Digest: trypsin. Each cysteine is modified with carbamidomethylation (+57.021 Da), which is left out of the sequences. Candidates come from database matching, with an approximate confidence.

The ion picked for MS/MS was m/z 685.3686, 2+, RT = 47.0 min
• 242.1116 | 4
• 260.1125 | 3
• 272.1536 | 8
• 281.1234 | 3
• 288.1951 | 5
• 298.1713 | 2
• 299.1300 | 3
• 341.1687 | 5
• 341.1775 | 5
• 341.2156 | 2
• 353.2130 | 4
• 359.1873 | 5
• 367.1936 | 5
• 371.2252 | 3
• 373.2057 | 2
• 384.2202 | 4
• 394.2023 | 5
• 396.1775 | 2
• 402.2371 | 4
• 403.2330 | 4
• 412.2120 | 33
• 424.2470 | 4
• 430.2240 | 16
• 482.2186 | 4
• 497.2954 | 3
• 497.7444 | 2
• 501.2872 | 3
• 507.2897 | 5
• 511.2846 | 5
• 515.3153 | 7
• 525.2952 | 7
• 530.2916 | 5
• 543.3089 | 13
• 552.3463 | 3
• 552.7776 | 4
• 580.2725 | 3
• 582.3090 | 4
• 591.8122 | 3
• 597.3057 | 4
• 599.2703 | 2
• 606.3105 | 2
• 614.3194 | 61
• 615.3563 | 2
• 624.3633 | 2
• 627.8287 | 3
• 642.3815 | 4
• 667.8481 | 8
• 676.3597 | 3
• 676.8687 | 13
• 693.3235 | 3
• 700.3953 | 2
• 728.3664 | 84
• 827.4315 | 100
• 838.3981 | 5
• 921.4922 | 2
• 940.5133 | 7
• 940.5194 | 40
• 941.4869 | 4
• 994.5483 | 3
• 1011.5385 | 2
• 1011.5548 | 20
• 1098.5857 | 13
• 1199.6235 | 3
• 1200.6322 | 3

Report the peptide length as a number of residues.
Its length is 13 residues.

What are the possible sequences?
GLTSAIVNPNDLR
Confidence: very high, 99%

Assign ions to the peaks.
403.23  y3
614.32  y5
728.37  y6
827.43  y7
940.52  y8
1011.55  y9
1098.59  y10
1199.62  y11
359.19  b4
430.22  b5
543.31  b6
642.38  b7
597.31  y5-17
994.55  y9-17
591.81  y11-17^2+
341.18  b4-18
412.21  b5-18
525.30  b6-18
624.36  b7-18
515.32  a6
676.36  p-18^2+
676.87  p-17^2+
371.23  internal SAIV
373.21  internal LTSA
1200.63  y11 isotope

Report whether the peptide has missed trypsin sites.
No.